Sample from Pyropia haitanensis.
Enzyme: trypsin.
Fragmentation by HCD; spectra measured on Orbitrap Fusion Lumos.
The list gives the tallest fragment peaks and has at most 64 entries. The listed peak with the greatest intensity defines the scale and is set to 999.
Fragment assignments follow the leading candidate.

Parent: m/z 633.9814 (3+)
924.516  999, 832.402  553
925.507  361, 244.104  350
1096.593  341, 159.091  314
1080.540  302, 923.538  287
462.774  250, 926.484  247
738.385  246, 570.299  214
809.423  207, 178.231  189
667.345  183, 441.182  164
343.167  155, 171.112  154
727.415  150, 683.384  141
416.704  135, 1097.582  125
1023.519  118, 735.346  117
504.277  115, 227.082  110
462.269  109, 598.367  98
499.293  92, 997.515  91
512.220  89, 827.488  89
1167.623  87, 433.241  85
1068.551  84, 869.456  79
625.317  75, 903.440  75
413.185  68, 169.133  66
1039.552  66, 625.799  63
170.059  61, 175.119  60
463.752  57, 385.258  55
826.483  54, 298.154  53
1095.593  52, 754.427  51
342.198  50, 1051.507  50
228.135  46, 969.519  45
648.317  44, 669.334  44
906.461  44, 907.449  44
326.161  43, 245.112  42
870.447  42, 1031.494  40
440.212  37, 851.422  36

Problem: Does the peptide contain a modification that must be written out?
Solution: Negative.

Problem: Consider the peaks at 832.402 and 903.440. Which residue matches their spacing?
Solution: A gap of 71.038 fits alanine (A), residue mass 71.037.

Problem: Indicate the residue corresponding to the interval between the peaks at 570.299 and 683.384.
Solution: Peak-to-peak difference 113.085; matches leucine or isoleucine (L/I), residue mass 113.084.

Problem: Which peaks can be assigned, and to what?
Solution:
175.119 → y1
648.317 → y5
735.346 → y6
832.402 → y7
416.704 → y7(2+)
903.440 → y8
1031.494 → y10
570.299 → b5
683.384 → b6
342.198 → b6(2+)
754.427 → b7
869.456 → b8
926.484 → b9
997.515 → b10
1068.551 → b11
969.519 → a10
343.167 → internal VEN
159.091 → Imm-W

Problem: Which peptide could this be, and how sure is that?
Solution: RVENAIADGAAPSEAWSR 0.99
Looks chimeric with: WGVDAAYAGTQK (2+), giving y4 433.241, y6 667.345, y7 738.385, y8 809.423, y10 1023.519, y11 1080.540